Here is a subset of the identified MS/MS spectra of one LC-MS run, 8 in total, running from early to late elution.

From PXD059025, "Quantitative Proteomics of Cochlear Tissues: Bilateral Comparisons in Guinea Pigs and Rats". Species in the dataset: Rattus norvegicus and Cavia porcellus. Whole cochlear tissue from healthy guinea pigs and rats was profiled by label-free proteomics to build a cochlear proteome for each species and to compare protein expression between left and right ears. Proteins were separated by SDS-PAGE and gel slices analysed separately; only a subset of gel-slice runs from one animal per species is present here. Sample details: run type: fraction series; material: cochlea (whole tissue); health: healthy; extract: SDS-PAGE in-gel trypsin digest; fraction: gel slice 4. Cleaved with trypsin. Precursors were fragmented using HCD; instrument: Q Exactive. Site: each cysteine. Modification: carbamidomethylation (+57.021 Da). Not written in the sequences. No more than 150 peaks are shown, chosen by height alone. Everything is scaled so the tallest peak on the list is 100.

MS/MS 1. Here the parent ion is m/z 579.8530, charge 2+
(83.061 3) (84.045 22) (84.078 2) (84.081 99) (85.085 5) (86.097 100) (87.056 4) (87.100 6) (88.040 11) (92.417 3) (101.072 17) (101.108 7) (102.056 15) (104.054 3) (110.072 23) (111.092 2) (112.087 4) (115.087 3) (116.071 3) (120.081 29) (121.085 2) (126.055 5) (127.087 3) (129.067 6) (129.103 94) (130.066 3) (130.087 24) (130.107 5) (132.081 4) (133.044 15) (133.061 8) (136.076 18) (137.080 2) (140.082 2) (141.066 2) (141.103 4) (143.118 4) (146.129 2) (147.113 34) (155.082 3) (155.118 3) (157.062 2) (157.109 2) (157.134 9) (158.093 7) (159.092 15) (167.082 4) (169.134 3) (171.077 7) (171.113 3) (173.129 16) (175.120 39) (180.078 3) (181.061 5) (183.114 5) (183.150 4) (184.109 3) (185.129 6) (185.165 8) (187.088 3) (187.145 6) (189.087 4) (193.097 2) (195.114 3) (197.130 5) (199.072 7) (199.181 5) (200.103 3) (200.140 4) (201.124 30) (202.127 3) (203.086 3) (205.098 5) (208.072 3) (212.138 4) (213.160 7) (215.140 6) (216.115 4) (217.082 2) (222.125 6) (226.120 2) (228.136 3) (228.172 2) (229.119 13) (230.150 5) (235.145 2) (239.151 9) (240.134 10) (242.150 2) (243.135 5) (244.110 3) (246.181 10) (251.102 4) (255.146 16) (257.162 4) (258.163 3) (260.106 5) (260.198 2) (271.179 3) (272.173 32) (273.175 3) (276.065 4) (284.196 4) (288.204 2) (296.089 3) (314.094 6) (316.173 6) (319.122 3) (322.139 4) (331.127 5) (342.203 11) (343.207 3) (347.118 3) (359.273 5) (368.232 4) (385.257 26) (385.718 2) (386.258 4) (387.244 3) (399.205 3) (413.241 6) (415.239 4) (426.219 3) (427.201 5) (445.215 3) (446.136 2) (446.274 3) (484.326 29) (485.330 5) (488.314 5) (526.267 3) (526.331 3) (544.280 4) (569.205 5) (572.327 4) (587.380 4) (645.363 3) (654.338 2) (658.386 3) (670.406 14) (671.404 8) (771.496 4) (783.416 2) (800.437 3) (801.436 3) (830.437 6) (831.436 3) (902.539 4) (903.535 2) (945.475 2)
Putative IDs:
1) KQMALVELVK, probability 99%
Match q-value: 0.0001
Protein: Albumin (ALB, Q6WDN9)
Precursor neutral mass: 1157.691 Da
Labelled peaks: 86.10 (imm(L/I)), 84.08 (imm(K-NH3)), 129.10 (y1-H2O), 147.11 (y1), 130.09 (y1-NH3), 84.05 (imm(E-H2O)), 101.07 (imm(Q)), 102.06 (imm(E)), 342.20 (LVE internal), 246.18 (y2), 240.13 (b2-NH3), 239.15 (b2-H2O), 101.11 (a1), 87.10 (imm(L/I) iso1), 413.24 (ALVE internal), 488.31 (y4), 85.09 (imm(K-NH3) iso1), 130.11 (y1-H2O iso1), 359.27 (y3), 771.50 (y7), 572.33 (b5), 587.38 (y5), 284.20 (ALV internal), 415.24 (MALV internal), 257.16 (b2), 902.54 (y8), 800.44 (b7), 801.44 (b7 iso1), 104.05 (imm(M)), 343.21 (LVE internal iso1), 228.17 (y2-H2O), 903.54 (y8 iso1), 783.42 (b7-NH3)

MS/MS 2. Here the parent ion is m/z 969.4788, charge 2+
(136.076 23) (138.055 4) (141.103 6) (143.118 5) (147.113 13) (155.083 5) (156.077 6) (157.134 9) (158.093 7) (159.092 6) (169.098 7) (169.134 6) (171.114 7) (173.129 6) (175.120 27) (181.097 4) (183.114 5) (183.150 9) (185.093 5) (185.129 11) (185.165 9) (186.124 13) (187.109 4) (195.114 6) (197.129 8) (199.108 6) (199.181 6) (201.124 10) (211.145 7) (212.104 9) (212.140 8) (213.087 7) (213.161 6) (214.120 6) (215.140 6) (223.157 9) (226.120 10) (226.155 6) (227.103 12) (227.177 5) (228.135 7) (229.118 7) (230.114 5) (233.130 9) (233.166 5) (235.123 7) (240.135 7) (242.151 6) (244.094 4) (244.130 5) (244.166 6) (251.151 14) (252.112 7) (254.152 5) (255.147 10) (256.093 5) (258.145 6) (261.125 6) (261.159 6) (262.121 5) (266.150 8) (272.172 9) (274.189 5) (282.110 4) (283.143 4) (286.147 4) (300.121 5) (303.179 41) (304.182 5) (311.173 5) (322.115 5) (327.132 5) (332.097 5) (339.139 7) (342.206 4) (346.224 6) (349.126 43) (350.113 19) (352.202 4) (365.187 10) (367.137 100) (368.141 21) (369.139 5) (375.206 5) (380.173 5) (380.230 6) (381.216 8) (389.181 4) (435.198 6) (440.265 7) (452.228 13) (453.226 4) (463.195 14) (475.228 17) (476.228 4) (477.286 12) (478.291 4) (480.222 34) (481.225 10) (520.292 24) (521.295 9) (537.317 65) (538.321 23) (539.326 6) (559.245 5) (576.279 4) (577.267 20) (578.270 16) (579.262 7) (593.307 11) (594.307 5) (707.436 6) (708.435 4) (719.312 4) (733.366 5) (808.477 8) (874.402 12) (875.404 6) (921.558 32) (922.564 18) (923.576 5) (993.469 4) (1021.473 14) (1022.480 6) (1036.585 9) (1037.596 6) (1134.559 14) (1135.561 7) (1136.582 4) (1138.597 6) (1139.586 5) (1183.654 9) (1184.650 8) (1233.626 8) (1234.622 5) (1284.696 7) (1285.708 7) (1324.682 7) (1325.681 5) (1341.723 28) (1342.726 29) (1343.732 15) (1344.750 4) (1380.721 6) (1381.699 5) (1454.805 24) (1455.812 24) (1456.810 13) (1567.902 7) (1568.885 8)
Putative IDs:
1) NVDGTAFVIFGVQDGDQR, probability 90%
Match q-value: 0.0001
Protein: Complement C3 (C3, P12387)
Precursor neutral mass: 1936.943 Da
Labelled peaks: 303.18 (y2), 175.12 (y1), 475.23 (y4), 1134.56 (y10), 1021.47 (y9), 186.12 (a2), 874.40 (y8), 1233.63 (y11), 1135.56 (y10 iso1), 158.09 (y1-NH3), 1022.48 (y9 iso1), 214.12 (b2), 875.40 (y8 iso1), 369.14 (b4-NH3), 304.18 (y2 iso1), 1234.62 (y11 iso1), 476.23 (y4 iso1)

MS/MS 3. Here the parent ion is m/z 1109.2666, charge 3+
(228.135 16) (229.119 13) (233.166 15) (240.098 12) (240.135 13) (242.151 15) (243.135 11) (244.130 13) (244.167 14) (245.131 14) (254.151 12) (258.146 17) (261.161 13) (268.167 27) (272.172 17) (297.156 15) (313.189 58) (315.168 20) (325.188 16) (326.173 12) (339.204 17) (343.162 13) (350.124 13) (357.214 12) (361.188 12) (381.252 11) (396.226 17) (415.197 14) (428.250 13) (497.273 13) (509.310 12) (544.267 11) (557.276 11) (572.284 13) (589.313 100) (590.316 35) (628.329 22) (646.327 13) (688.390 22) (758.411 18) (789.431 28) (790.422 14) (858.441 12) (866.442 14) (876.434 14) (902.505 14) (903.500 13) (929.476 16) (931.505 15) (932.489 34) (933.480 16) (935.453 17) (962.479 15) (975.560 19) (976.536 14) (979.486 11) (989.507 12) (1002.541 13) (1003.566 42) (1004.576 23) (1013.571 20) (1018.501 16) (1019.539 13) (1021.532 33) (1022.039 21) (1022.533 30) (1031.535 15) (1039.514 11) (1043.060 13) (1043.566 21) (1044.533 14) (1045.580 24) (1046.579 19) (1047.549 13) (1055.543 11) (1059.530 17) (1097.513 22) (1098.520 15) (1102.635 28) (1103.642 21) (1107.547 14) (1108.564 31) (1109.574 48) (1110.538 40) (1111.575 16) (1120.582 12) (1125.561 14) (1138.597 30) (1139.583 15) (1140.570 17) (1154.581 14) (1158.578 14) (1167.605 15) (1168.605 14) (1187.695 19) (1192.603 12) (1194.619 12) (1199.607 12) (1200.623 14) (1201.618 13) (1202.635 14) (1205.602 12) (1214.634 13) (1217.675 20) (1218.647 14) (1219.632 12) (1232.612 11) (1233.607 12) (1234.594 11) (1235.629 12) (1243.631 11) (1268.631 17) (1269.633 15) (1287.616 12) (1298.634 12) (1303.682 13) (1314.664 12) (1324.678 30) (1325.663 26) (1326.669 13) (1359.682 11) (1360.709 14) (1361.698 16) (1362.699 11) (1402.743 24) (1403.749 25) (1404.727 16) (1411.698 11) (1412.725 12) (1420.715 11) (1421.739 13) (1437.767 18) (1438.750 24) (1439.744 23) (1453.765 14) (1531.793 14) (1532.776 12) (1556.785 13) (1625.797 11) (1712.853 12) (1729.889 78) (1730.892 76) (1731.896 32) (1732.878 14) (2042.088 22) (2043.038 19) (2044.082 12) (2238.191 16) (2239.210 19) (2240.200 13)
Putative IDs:
1) LTAAAVSMMIVPVPSKPTEGQDVTLTVPGYPR, probability 99%
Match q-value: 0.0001
Protein: CEA cell adhesion molecule 16, tectorial membrane component (CEACAM16, H0W5K3)
Precursor neutral mass: 3324.778 Da
Labelled peaks: 589.31 (y5), 1729.89 (y16), 1730.89 (y16 iso1), 313.19 (PSK internal), 1003.57 (y9), 590.32 (y5 iso1), 1021.53 (y19^2), 1731.90 (y16 iso2), 1022.53 (y19^2 iso2), 1102.64 (y10), 789.43 (y7), 268.17 (b3-H2O), 1403.75 (y13 iso1), 1402.74 (y13), 1004.58 (y9 iso1), 688.39 (y6), 2042.09 (y19), 1022.04 (y19^2 iso1), 1103.64 (y10 iso1), 1217.68 (y11), 315.17 (TAAA internal), 2239.21 (y21 iso1), 1437.77 (b29-NH3^2), 272.17 (y2), 258.15 (AVS internal), 339.20 (b4-H2O), 2238.19 (y21), 929.48 (y17^2), 242.15 (AAV internal), 1167.61 (b12-H2O), 1200.62 (y11-NH3), 790.42 (b16-NH3^2), 1168.61 (b12-H2O iso1), 415.20 (PGYP internal), 876.43 (b9), 1531.79 (y14), 1360.71 (b27-NH3^2), 902.51 (y8), 244.13 (TAA internal), 2240.20 (y21 iso2), 343.16 (QDV internal), 572.28 (y5-NH3), 350.12 (SMM internal), 428.25 (b5), 240.14 (AVS-H2O internal), 1201.62 (y11-NH3 iso1), 254.15 (VPG internal), 1712.85 (y16-NH3), 989.51 (b10), 357.21 (b4), 858.44 (b9-H2O), 509.31 (b6-H2O)

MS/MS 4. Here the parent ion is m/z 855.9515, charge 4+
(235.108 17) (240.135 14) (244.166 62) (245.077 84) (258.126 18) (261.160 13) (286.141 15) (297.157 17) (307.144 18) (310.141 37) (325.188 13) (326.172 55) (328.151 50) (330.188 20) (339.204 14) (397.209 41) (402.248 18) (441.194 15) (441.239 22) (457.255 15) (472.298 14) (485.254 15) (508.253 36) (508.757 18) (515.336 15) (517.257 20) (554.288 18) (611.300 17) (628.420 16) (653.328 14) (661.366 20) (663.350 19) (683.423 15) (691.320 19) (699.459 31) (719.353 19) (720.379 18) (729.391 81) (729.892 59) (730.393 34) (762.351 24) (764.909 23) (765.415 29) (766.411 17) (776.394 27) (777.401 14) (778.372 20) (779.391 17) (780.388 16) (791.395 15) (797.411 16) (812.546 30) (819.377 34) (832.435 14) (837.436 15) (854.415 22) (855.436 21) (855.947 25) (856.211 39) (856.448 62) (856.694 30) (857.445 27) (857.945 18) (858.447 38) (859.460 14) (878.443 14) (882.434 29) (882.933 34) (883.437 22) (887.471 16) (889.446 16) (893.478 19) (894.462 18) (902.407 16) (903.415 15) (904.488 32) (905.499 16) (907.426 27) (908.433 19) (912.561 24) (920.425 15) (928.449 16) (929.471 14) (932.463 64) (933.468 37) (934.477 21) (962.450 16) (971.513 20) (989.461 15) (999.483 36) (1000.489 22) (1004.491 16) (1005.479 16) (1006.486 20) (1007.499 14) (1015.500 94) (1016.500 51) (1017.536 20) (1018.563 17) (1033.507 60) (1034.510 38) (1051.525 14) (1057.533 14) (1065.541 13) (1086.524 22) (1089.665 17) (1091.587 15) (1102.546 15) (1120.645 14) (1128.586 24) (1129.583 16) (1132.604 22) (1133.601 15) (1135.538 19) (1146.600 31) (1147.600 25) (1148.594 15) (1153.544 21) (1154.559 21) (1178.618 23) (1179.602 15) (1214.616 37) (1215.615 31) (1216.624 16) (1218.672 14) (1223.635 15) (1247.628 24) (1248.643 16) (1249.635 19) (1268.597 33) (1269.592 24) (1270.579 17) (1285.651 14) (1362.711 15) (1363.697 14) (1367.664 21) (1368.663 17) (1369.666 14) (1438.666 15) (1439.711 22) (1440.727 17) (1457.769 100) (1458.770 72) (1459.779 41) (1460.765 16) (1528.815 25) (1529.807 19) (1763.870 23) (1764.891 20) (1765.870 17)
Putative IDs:
1) GPAAAAHDAGITIFSVGVAWAPLDDLKDMASKPK, probability 99%
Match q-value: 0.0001
Precursor neutral mass: 3419.777 Da
Labelled peaks: 1457.77 (y13), 1015.50 (b12-H2O), 729.39 (y13^2), 1458.77 (y13 iso1), 932.46 (b11), 244.17 (y2), 1033.51 (b12), 729.89 (y13^2 iso1), 326.17 (PLD internal), 1016.50 (b12-H2O iso1), 1459.78 (y13 iso2), 397.21 (APLD internal), 1034.51 (b12 iso1), 933.47 (b11 iso1), 508.25 (b12-H2O^2), 819.38 (b10), 730.39 (y13^2 iso2), 904.49 (y8), 1146.60 (b13), 765.42 (y14^2 iso1), 776.39 (y7), 855.95 (precursor^4), 1147.60 (b13 iso1), 1528.82 (y14), 1247.63 (y11), 762.35 (b9), 1128.59 (b13-H2O), 764.91 (y14^2), 1132.60 (y10), 934.48 (b11 iso2), 661.37 (y6), 517.26 (b12^2), 971.51 (y18^2), 893.48 (y16^2), 691.32 (b8), 1529.81 (y14 iso1), 508.76 (b12-H2O^2 iso1), 554.29 (PLDDL internal), 720.38 (y13-H2O^2), 297.16 (b4), 905.50 (y8 iso1), 887.47 (y8-NH3), 1129.58 (b13-H2O iso1), 1133.60 (y10 iso1), 1148.59 (b13 iso2), 240.14 (PAA internal), 777.40 (y7 iso1)

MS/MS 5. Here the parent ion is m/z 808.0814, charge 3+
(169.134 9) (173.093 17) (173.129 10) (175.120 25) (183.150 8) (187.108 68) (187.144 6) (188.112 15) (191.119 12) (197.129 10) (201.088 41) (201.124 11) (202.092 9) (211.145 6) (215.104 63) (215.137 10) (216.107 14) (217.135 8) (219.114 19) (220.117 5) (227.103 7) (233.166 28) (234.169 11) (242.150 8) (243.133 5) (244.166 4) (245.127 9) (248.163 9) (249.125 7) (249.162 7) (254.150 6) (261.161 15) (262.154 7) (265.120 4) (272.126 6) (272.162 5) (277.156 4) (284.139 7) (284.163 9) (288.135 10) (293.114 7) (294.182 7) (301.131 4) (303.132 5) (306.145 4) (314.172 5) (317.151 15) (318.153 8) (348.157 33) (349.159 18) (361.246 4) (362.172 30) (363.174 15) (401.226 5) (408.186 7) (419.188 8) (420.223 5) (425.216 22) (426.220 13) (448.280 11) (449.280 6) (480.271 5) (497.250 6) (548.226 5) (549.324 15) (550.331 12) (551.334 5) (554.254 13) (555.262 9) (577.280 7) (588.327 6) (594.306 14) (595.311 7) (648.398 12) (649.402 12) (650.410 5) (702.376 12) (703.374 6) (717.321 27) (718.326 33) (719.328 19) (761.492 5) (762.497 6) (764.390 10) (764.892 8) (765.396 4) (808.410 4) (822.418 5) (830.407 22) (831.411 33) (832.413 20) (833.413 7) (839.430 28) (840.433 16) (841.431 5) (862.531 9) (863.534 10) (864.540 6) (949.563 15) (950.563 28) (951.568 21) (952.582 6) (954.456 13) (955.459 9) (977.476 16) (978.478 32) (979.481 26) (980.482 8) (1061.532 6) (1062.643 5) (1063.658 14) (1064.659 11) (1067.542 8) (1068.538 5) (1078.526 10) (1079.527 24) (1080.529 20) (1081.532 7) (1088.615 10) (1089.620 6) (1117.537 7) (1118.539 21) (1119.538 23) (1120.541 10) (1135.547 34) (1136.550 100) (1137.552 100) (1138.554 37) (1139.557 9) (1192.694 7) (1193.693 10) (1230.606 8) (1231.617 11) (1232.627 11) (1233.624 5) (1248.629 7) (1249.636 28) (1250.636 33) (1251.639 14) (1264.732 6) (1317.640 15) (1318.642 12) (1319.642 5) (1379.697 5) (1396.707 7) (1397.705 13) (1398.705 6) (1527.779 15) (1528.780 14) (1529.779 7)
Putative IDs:
1) GPFPPVWNPISYLDHNNLWR, probability 90%
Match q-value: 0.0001
Protein: Amine oxidase (MAOB, H0UV57)
Precursor neutral mass: 2421.222 Da
Labelled peaks: 839.43 (y6), 175.12 (y1), 840.43 (y6 iso1), 1527.78 (y12), 1317.64 (y10), 1528.78 (y12 iso1), 954.46 (y7), 702.38 (y5), 1318.64 (y10 iso1), 1231.62 (y9 iso1), 1232.63 (y9 iso2), 764.39 (y12^2), 955.46 (y7 iso1), 1230.61 (y9), 764.89 (y12^2 iso1), 1067.54 (y8), 284.14 (b3-H2O), 1529.78 (y12 iso2), 588.33 (y4), 703.37 (y5 iso1), 841.43 (y6 iso2), 1233.62 (y9 iso3), 1068.54 (y8 iso1), 1319.64 (y10 iso2), 420.22 (y6^2), 765.40 (y12^2 iso2)

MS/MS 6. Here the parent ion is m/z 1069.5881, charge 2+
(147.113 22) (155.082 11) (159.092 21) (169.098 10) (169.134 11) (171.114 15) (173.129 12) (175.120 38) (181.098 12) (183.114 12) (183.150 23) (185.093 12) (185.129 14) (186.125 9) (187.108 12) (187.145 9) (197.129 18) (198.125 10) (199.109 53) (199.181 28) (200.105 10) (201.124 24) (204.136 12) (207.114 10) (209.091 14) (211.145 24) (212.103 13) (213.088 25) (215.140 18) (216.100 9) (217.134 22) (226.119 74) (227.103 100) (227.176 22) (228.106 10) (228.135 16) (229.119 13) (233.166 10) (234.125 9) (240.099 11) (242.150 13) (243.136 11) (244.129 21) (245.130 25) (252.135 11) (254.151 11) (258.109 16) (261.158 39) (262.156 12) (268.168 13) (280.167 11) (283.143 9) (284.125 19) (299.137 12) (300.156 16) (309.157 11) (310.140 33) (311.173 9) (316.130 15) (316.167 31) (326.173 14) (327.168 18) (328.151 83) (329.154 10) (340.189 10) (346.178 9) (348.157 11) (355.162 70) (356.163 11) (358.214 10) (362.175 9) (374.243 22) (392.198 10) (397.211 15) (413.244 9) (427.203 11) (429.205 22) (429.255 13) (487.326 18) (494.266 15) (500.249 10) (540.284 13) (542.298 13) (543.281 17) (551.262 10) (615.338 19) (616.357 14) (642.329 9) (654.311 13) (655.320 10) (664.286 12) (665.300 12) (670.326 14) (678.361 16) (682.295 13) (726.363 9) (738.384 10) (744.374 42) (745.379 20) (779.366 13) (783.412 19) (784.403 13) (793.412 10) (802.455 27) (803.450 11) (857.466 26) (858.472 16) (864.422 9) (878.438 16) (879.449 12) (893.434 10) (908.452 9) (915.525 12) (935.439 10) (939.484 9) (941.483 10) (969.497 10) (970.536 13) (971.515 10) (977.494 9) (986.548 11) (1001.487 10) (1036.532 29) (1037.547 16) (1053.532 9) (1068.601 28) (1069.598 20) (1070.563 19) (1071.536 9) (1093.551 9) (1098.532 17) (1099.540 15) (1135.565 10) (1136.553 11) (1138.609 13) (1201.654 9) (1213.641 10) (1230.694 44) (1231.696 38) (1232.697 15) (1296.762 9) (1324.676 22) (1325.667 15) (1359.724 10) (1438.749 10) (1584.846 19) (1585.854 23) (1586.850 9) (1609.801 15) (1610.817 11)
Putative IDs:
1) ILPETPQEPFALWEILNK, probability 99%
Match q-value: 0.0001
Protein: Collagen alpha-1(XIV) chain (COL14A1, A0A286XTG1)
Precursor neutral mass: 2137.162 Da
Labelled peaks: 1230.69 (y10), 261.16 (y2), 1231.70 (y10 iso1), 199.18 (a2), 802.46 (y6), 1585.85 (y13 iso1), 374.24 (y3), 147.11 (y1), 227.18 (b2), 244.13 (y2-NH3), 159.09 (imm(W)), 1584.85 (y13), 487.33 (y4), 1232.70 (y10 iso2), 616.36 (y5), 784.40 (y13-NH3^2), 915.53 (y7), 986.55 (y8), 1213.64 (y10-NH3), 1359.72 (y11), 1135.57 (b10-NH3), 1586.85 (y13 iso2)

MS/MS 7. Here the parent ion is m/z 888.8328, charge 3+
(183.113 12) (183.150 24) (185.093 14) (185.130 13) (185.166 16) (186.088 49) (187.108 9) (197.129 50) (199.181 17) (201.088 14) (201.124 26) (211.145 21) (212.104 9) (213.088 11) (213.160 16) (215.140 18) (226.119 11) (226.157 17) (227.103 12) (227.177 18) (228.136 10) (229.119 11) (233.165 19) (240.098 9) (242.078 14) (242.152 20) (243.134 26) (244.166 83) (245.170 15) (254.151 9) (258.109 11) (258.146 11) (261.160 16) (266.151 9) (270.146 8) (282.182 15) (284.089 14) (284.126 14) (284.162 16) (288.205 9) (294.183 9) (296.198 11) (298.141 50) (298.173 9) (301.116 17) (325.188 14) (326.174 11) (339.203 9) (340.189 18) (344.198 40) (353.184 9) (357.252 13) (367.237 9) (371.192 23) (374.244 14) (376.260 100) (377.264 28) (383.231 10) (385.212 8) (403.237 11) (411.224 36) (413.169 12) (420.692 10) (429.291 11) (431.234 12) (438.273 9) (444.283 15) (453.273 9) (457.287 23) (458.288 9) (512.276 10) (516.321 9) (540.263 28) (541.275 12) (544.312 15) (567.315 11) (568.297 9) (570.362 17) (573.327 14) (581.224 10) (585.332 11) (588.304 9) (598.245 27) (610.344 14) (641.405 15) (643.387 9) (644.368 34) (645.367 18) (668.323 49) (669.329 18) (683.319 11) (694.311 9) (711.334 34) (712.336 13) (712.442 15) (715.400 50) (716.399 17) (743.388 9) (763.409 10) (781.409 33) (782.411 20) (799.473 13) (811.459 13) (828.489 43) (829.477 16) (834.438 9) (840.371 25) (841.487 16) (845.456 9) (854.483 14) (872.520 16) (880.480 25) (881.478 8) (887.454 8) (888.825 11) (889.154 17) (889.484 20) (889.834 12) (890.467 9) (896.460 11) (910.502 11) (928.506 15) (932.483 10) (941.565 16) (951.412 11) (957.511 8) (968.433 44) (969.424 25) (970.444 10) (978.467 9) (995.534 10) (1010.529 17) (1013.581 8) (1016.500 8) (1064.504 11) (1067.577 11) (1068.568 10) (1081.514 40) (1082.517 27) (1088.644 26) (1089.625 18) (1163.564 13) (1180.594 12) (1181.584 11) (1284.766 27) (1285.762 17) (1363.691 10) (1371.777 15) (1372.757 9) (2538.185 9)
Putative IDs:
1) NADPAELEQIVLSPVFILAAESLPK, probability 99%
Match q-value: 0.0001
Protein: Collagen type VI alpha 3 chain (COL6A3, A0A286XZP1)
Precursor neutral mass: 2663.477 Da
Labelled peaks: 244.17 (y2), 715.40 (y7), 298.14 (PAE internal), 668.32 (PAELEQ internal), 186.09 (b2), 968.43 (b9), 828.49 (y8), 344.20 (PVF internal), 1081.51 (b10), 411.22 (PAEL internal), 711.33 (b7), 644.37 (y6), 1284.77 (y12), 1082.52 (b10 iso1), 598.25 (b6), 1088.64 (y10), 840.37 (b8), 371.19 (LEQ internal), 889.48 (precursor^3 iso2), 645.37 (y6 iso1), 1089.63 (y20-H2O^2), 669.33 (PAELEQ internal iso1), 226.16 (y2-H2O), 716.40 (y7 iso1), 301.12 (b3), 1285.76 (y12 iso1), 889.15 (precursor^3 iso1), 284.16 (SPV internal), 941.57 (y9), 641.41 (PVFILA internal), 444.28 (y4), 1371.78 (y13), 245.17 (y2 iso1), 374.24 (FIL internal), 284.09 (b3-NH3), 573.33 (y5), 284.13 (ADP internal), 1163.56 (b11-NH3), 712.34 (b7 iso1), 357.25 (y3), 811.46 (y8-NH3), 1180.59 (b11), 413.17 (DPAE internal), 951.41 (b9-NH3), 888.83 (precursor^3), 1064.50 (b10-NH3), 1363.69 (b13-NH3), 581.22 (b6-NH3), 266.15 (SPV-H2O internal), 694.31 (b7-NH3), 353.18 (LEQ-H2O internal), 385.21 (LAAE internal)

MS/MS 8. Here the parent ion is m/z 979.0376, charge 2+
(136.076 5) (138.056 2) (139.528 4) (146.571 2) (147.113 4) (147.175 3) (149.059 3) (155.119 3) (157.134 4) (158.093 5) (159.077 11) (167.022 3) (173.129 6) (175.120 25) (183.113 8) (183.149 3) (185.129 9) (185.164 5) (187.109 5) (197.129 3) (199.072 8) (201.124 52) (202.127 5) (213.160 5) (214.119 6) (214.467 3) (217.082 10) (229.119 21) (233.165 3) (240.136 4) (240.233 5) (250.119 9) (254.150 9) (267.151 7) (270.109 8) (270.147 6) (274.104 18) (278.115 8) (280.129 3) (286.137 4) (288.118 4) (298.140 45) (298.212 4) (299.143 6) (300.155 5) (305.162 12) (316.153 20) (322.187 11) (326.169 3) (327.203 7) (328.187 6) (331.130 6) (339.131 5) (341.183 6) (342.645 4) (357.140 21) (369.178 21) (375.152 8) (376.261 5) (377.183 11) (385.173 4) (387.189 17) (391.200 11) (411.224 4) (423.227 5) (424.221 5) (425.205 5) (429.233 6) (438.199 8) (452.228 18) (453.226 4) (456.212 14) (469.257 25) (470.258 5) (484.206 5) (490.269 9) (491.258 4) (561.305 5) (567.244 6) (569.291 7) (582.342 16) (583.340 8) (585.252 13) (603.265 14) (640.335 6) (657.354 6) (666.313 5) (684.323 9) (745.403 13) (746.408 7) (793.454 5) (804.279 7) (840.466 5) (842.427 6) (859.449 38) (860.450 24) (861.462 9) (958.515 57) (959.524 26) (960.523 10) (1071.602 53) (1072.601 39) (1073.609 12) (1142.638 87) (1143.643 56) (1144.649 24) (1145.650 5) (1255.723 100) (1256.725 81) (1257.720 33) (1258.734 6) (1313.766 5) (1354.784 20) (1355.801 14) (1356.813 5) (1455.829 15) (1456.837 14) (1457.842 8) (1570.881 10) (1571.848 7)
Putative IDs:
1) DLSADTVLALVNYIFFR, probability 99%
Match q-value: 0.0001
Precursor neutral mass: 1956.061 Da
Labelled peaks: 1255.72 (y10), 1142.64 (y9), 1256.73 (y10 iso1), 958.52 (y7), 1143.64 (y9 iso1), 1071.60 (y8), 201.12 (a2), 298.14 (b3-H2O), 1072.60 (y8 iso1), 859.45 (y6), 1257.72 (y10 iso2), 959.52 (y7 iso1), 469.26 (y3), 175.12 (y1), 1144.65 (y9 iso2), 860.45 (y6 iso1), 369.18 (b4-H2O), 229.12 (b2), 316.15 (b3), 1354.78 (y11), 274.10 (SAD internal), 452.23 (y3-NH3), 387.19 (b4), 582.34 (y4), 1455.83 (y12), 603.27 (b6), 1456.84 (y12 iso1), 585.25 (b6-H2O), 745.40 (y5), 1073.61 (y8 iso2), 305.16 (y2-NH3), 159.08 (SA internal), 322.19 (y2), 391.20 (NYI internal), 377.18 (VNY internal), 960.52 (y7 iso2), 217.08 (DT internal), 1570.88 (y13), 684.32 (b7-H2O), 185.13 (LA internal), 250.12 (NY-CO internal), 490.27 (LVNY internal), 199.07 (DT-H2O internal), 583.34 (y4 iso1), 1457.84 (y12 iso2), 278.12 (NY internal), 375.15 (SADT internal), 270.11 (ADT-H2O internal), 746.41 (y5 iso1), 327.20 (LVN internal), 214.12 (VN internal), 299.14 (b3-H2O iso1), 842.43 (y6-NH3), 429.23 (DTVL internal), 1258.73 (y10 iso3), 484.21 (b5-H2O), 158.09 (y1-NH3), 1145.65 (y9 iso3), 470.26 (y3 iso1), 136.08 (imm(Y)), 202.13 (a2 iso1), 185.16 (VL-CO internal), 213.16 (VL internal), 298.21 (LAL internal), 288.12 (ADT internal), 157.13 (LA-CO internal)